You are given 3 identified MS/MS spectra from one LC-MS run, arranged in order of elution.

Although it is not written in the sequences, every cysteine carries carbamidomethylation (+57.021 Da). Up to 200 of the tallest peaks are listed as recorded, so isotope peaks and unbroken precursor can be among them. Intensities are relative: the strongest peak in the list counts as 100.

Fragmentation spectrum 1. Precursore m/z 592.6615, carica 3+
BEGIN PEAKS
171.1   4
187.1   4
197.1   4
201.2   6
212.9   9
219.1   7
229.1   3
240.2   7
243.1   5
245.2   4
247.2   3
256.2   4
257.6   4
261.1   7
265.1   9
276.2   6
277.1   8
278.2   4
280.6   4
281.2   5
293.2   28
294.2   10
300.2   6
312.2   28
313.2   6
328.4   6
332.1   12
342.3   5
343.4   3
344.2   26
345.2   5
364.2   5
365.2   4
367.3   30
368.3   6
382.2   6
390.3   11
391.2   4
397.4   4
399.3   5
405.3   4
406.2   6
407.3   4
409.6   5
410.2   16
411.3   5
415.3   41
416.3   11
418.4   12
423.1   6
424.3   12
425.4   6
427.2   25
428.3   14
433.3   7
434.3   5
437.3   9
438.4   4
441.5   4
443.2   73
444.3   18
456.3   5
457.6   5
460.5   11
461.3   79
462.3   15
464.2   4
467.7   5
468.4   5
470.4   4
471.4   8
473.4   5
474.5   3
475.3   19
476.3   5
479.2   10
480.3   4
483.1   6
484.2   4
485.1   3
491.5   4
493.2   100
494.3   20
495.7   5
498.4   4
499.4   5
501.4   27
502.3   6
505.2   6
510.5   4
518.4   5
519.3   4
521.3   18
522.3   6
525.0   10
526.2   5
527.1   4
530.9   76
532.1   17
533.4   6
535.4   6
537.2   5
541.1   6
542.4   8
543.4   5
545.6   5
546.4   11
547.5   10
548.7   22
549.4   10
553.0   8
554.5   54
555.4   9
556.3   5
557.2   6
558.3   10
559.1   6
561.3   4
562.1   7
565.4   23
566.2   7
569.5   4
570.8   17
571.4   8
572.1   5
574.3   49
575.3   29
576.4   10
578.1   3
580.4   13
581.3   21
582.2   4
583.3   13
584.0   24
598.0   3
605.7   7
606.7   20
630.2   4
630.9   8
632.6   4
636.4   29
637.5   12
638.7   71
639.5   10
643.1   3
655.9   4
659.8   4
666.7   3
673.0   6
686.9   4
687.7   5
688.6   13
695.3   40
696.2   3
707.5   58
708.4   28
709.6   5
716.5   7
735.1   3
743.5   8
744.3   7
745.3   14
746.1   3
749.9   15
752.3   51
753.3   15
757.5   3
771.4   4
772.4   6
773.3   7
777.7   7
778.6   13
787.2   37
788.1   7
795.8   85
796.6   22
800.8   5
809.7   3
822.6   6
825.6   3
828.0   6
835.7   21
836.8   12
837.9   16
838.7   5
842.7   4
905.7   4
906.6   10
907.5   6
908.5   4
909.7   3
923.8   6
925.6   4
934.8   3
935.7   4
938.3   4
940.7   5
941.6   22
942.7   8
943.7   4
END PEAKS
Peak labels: 437.3 is y3 +YVR | 565.4 is y4 +Q | 636.4 is y5 +A | 707.5 is y6 +A | 835.7 is y7 +K | 638.7 is y11²⁺ | 695.3 is y12²⁺ +L | 795.8 is y14²⁺ +SN | 530.9 is y14³⁺ | 554.5 is y15³⁺ +A | 187.1 is b2 +DA | 501.4 is b5 +SNL | 941.6 is b9 | 471.4 is b9²⁺ | 606.7 is b12²⁺ +KAA | 752.3 is y13²⁺ or b14²⁺ | 502.3 is b5 isotope | 566.2 is y4 isotope | 637.5 is y5 isotope | 708.4 is y6 isotope | 836.8 is y7 isotope | 942.7 is b9 isotope
Likeliest peptide: DASNLVNKVKAAQYVR
P(correct): 99%
Alternatives: none
PTMs: none
Precursor error: -3.5 ppm
Protein's organism: Bacillus subtilis

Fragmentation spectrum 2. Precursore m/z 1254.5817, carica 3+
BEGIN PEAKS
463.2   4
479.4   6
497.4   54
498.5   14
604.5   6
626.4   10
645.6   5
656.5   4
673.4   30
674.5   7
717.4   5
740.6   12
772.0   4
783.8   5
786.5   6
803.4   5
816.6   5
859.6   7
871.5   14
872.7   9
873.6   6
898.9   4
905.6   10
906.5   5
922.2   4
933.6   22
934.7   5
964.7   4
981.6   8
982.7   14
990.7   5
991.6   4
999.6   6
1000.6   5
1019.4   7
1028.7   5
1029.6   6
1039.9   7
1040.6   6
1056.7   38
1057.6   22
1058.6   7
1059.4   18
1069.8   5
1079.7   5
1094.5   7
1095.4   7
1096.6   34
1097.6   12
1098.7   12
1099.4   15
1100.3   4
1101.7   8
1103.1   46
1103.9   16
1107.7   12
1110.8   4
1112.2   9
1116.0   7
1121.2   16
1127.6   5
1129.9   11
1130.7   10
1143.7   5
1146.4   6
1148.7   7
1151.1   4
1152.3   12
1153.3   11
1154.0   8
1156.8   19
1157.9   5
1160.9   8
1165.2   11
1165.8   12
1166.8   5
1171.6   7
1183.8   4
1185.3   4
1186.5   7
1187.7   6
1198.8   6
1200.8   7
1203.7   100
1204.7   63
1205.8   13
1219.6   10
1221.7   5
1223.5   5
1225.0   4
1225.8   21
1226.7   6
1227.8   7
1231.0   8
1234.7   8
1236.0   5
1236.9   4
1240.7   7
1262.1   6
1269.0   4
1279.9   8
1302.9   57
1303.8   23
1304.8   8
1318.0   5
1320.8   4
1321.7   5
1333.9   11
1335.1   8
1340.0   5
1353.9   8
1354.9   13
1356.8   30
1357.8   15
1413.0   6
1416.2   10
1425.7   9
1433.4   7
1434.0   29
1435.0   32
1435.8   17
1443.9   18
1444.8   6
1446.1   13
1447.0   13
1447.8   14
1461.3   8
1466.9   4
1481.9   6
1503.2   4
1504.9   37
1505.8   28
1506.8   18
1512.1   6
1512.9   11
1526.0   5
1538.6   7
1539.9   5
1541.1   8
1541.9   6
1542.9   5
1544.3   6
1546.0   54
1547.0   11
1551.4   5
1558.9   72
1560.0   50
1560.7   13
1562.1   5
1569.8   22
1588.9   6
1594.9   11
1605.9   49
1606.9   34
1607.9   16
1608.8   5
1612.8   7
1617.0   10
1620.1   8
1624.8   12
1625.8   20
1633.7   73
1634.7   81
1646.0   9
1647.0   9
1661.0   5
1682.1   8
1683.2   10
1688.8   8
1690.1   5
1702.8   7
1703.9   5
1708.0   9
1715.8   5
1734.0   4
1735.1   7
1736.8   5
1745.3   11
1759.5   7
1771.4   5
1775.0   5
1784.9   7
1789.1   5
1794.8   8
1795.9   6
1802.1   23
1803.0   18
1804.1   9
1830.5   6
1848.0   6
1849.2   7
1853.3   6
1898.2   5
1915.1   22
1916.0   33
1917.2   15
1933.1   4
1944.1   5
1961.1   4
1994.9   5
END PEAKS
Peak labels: 497.4 is y5 | 626.4 is y6 +E | 740.6 is y7 +N | 871.5 is y8 +M | 999.6 is y9 +Q | 1056.7 is y10 +G | 1203.7 is y11 +F | 1302.9 is y12 +V | 1504.9 is y14 +AM | 1605.9 is y15 +T | 1734.0 is y16 +K | 1848.0 is y17 +N | 1961.1 is y18 +I | 1059.4 is y20²⁺ +GV | 1333.9 is y25²⁺ | 1688.8 is y31²⁺ | 673.4 is b6 | 786.5 is b7 +L | 933.6 is b8 +F | 1096.6 is b9 +Y | 1225.8 is b10 +E | 1356.8 is b11 +M | 1443.9 is b12 +S | 1558.9 is b13 +D | 1646.0 is b14 +S | 1702.8 is b15 +G | 1802.1 is b16 +V | 1915.1 is b17 +I | 1129.9 is b20²⁺ +NKT | 1165.2 is b21²⁺ +A | 1231.0 is b22²⁺ +M | 1353.9 is b24²⁺ +VF | 1682.1 is b30²⁺ | 1588.9 is y15-NH3 | 1425.7 is b12-H2O | 1784.9 is b16-NH3 | 905.6 is a8 | 498.5 is y5 isotope | 674.5 is b6 isotope | 872.7 is y8 isotope | 934.7 is b8 isotope | 1057.6 is y10 isotope | 1097.6 is b9 isotope | 1204.7 is y11 isotope | 1226.7 is b10 isotope | 1303.8 is y12 isotope | 1357.8 is b11 isotope | 1444.8 is b12 isotope | 1505.8 is y14 isotope | 1560.0 is b13 isotope | 1606.9 is y15 isotope | 1647.0 is b14 isotope | 1703.9 is b15 isotope | 1803.0 is b16 isotope | 1849.2 is y17 isotope | 1916.0 is b17 isotope
Likeliest peptide: TREGNDLFYEMSDSGVINKTAMVFGQMNEPPGAR
P(correct): 99%
Alternatives: none
PTMs: none
Precursor error: -1.4 ppm
Protein's organism: Bacillus subtilis

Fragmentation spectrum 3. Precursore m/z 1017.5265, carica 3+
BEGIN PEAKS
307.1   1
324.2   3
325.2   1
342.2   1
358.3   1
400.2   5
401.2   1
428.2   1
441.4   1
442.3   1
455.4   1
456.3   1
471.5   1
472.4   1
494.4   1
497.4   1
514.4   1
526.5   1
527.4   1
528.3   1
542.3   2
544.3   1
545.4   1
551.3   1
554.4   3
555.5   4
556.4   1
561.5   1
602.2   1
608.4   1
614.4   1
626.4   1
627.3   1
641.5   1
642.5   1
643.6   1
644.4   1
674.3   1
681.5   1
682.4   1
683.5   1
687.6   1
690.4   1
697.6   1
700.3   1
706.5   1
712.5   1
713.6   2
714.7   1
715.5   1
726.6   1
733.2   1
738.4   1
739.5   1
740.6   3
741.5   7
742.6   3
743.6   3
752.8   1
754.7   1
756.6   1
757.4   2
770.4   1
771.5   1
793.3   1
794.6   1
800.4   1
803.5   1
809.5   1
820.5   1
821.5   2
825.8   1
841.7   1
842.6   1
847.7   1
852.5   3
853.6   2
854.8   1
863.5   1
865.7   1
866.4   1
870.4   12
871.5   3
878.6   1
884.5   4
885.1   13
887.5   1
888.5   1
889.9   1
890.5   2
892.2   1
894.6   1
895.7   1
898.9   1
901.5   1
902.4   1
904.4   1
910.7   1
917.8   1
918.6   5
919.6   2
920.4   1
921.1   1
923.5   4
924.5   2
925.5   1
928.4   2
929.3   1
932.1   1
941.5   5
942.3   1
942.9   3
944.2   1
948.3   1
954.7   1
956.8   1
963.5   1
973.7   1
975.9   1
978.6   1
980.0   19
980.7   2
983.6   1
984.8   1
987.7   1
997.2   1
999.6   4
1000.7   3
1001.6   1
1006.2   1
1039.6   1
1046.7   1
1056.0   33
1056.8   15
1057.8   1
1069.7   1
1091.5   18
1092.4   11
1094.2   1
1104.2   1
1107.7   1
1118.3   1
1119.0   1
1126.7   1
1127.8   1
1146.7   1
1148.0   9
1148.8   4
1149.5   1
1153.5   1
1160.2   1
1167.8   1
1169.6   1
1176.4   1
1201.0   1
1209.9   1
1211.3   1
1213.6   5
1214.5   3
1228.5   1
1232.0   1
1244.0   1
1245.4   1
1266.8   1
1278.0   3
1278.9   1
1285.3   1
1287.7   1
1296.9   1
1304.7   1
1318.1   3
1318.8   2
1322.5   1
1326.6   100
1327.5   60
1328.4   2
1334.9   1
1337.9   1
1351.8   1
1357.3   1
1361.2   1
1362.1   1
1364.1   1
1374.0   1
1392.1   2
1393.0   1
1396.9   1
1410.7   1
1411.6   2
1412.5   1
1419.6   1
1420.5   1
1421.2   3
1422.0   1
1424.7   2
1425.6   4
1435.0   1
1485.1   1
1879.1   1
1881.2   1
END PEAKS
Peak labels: 1056.0 is y21²⁺ | 1091.5 is y22²⁺ +A | 1148.0 is y23²⁺ +L | 1213.6 is y24²⁺ +M | 1278.0 is y25²⁺ +E | 1326.6 is y26²⁺ +P | 884.5 is y26³⁺ | 1392.1 is y27²⁺ +M | 980.0 is y29³⁺ +PG | 400.2 is b5 | 870.4 is b9 | 941.5 is b10 +A | 923.5 is b10-H2O | 401.2 is b5 isotope | 871.5 is b9 isotope | 924.5 is b10-H2O isotope
Likeliest peptide: GGPGMPEMLAPTSQIVGMGLGPKVALITDGR
P(correct): 90%
Alternatives: none
PTMs: none
Precursor error: -6.1 ppm
Protein's organism: Bacillus subtilis

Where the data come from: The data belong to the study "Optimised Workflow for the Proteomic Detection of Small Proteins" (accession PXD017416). The analysed material came from Bacillus subtilis subsp. subtilis str. 168. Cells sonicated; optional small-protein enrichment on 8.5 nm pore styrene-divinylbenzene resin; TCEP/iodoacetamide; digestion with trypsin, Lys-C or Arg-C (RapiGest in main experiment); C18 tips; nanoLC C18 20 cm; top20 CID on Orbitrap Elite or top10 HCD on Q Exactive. Sample details: strain: 168 trp+; material: cells (intracellular proteins); extract: Arg-C digest; method: LTQ Orbitrap Elite, CID. Digest: trypsin. Peptides were fragmented with CID. MS2 resolution: low (0.5 m/z tolerance).